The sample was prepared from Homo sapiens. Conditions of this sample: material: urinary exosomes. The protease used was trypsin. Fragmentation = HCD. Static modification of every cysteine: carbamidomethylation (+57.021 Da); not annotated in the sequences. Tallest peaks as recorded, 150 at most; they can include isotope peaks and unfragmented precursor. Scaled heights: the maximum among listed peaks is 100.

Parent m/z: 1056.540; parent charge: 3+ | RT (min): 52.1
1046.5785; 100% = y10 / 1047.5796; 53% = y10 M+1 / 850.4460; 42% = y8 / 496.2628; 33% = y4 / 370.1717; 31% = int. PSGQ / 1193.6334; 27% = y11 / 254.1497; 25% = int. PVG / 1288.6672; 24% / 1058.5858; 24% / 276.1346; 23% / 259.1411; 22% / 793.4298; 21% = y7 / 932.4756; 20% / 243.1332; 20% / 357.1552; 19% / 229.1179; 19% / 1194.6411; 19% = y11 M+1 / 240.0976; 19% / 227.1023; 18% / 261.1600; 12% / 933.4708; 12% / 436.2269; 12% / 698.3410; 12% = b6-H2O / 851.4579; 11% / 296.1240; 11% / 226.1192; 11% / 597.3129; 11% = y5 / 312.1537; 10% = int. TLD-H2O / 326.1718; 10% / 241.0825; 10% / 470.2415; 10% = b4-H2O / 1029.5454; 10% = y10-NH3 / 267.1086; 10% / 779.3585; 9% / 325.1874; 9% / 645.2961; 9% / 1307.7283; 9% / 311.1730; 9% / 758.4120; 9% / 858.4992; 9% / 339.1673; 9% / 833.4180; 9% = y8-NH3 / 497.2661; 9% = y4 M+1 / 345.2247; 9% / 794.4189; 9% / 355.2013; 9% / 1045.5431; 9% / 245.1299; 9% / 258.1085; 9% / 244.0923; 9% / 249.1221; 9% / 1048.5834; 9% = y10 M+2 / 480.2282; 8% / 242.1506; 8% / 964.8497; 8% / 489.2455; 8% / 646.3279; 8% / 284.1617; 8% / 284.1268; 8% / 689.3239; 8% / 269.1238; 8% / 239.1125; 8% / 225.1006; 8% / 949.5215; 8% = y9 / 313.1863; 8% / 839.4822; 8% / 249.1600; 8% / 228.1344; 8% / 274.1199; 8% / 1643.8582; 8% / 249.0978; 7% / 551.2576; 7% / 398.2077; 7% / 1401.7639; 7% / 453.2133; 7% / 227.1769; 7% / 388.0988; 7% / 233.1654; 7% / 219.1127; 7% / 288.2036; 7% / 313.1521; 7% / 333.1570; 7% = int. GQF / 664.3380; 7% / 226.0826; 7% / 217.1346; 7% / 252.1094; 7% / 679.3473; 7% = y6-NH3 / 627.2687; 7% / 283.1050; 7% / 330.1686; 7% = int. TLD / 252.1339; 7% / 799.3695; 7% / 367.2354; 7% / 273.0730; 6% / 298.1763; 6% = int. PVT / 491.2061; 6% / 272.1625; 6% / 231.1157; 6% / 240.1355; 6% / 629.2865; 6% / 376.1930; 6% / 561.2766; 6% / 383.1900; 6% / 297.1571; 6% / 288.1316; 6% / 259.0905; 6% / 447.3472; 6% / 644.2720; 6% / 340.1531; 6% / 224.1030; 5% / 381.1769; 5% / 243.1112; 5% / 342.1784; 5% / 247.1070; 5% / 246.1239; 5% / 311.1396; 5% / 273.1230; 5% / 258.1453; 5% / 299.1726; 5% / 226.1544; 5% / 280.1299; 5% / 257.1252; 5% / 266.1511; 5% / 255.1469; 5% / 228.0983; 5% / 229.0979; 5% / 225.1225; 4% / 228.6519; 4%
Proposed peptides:
  LSWTLDSQLTPSGQFQ[Deamidated]ALFPVGPVTPSHR, probability 0.25
  LSWTLDSQLTPSGQ[Deamidated]FQALFPVGPVTPSHR, probability 0.25
  LSWTLDSQ[Deamidated]LTPSGQFQALFPVGPVTPSHR, probability 0.25
  LSWTLDSQLTPSGQFQALFPVGPVTPSHR as its M+1 isotope, probability 0.10
From protein: Leukocyte immunoglobulin-like receptor subfamily A member 5 (LILRA5, A6NI73)
Position in protein: 181-209
Organism: Homo sapiens
Neutral mass: 3166.598 Da